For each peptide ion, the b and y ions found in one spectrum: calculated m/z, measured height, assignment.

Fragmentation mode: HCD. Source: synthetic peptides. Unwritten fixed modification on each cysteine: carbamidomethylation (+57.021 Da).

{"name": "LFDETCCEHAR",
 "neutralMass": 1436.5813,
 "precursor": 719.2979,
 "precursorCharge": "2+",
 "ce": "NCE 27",
 "masses": [175.119, 246.156, 261.160, 376.187, 383.215, 531.708, 589.222, 662.756, 672.288, 832.319, 933.367, 1062.409, 1177.436],
 "heights": [800, 1200, 1300, 1400, 1700, 1200, 6099, 6499, 1100, 4099, 5698, 1300, 10000],
 "annotation": ["y1", "y2", "b2", "b3", "y3", "y8 2+", "y9 2+", "y10 2+", "y5", "y6", "y7", "y8", "y9"]}

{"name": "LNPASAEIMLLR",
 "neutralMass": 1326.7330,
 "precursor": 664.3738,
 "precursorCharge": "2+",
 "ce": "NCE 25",
 "masses": [175.119, 228.134, 288.203, 396.224, 401.287, 532.328, 550.810, 607.832, 645.412, 774.454, 845.491, 932.523, 1003.560, 1100.613],
 "heights": [100, 1100, 100, 200, 100, 300, 10000, 300, 300, 500, 500, 1200, 300, 2100],
 "annotation": ["y1", "b2", "y2", "b4", "y3", "y4", "y10 2+", "y11 2+", "y5", "y6", "y7", "y8", "y9", "y10"]}

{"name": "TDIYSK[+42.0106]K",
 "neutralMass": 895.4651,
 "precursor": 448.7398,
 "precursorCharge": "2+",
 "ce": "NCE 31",
 "masses": [147.113, 217.082, 284.160, 317.218, 330.166, 340.703, 404.250, 567.314, 680.398, 795.425],
 "heights": [600, 5698, 700, 3401, 600, 200, 6099, 10000, 5601, 2200],
 "annotation": ["y1", "b2", "y4 2+", "y2", "b3", "y5 2+", "y3", "y4", "y5", "y6"]}

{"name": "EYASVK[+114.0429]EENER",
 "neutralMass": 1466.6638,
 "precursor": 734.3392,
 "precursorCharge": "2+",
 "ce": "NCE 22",
 "masses": [175.119, 293.113, 304.162, 364.150, 418.204, 451.182, 459.717, 509.252, 547.247, 550.251, 552.768, 588.286, 669.818, 676.290, 792.389, 918.428, 921.431, 1017.496, 1050.474, 1104.528, 1164.517, 1175.565, 1293.559],
 "heights": [900, 2500, 700, 1899, 1801, 1100, 800, 1100, 2200, 1000, 3899, 8301, 1600, 5601, 1500, 10000, 700, 2400, 700, 4900, 200, 2200, 300],
 "annotation": ["y1", "b2", "y2", "b3", "y3", "b4", "y6 2+", "y7 2+", "y4", "b5", "y8 2+", "y9 2+", "y10 2+", "y5", "b6", "y6", "b7", "y7", "b8", "y8", "b9", "y9", "b10"]}